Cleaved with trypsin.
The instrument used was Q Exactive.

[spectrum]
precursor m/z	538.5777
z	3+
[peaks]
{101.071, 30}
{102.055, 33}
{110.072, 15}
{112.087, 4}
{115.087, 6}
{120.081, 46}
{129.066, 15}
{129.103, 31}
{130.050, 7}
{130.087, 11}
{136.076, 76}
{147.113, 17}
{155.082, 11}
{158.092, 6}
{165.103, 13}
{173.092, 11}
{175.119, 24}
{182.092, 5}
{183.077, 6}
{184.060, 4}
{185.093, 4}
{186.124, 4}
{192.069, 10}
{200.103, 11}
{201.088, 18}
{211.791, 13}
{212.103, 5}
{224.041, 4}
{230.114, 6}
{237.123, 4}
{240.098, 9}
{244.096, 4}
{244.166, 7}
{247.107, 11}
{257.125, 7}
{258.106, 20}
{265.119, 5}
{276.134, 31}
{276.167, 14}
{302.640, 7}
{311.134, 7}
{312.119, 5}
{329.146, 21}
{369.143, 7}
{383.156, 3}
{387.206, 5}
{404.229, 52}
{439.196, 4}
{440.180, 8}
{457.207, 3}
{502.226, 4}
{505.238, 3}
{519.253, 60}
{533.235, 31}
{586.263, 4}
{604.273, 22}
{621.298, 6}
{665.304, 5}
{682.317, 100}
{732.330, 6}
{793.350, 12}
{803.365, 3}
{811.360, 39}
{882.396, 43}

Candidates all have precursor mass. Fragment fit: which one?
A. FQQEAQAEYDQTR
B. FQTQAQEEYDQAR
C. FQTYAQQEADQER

A, i.e. FQQEAQAEYDQTR.

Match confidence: very strong
Interpreted peaks: imm Q at 101.071; imm E at 102.055; imm R-NH3 at 112.087; imm F at 120.081; imm Y at 136.076; y1-NH3 at 158.092; internal-EA-CO at 173.092; y1 at 175.119; internal-EA-H2O at 183.077; internal-AQ at 200.103; internal-EA at 201.088; internal-QT-H2O at 212.103; internal-QT at 230.114; internal-QQ at 257.125; b2 at 276.134; y2 at 276.167; internal-QEA-H2O at 311.134; internal-QEA at 329.146; y3 at 404.229; internal-QQEA at 457.207; y4-NH3 at 502.226; a4 at 505.238; y4 at 519.253; b4 at 533.235; b5-H2O at 586.263; b5 at 604.273; y5 at 682.317; b6 at 732.330; y6-H2O at 793.350; b7 at 803.365; y6 at 811.360; y7 at 882.396